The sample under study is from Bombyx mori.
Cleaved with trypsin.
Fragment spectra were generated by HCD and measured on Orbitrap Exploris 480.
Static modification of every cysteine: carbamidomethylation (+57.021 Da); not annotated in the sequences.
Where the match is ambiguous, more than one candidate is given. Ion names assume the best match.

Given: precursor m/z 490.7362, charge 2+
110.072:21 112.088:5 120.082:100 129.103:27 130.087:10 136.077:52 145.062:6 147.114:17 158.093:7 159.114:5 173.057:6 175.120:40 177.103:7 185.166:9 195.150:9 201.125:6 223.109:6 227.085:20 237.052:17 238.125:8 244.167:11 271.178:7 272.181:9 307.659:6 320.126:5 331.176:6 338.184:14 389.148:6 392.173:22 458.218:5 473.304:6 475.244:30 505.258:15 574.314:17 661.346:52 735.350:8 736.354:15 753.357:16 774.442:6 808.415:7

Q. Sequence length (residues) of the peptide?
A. Peptide length = 8 residues.

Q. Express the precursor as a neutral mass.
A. From (m/z − 1.00728) × 2 we get 979.458 Da.

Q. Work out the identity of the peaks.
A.
* 120.08 = Imm-F
* 661.35 = y5
* 136.08 = Imm-Y
* 175.12 = y1
* 475.24 = y3
* 110.07 = Imm-H
* 574.31 = y4
* 338.18 = y2
* 158.09 = y1-17
* 808.42 = y6
* 331.18 = y5^2+
* 389.15 = b4-18
* 145.06 = a2
* 173.06 = b2
* 320.13 = b3
* 112.09 = Imm-R-17
* 458.22 = y3-17

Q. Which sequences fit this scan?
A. N[Deamidated]GFSVHYR - 98%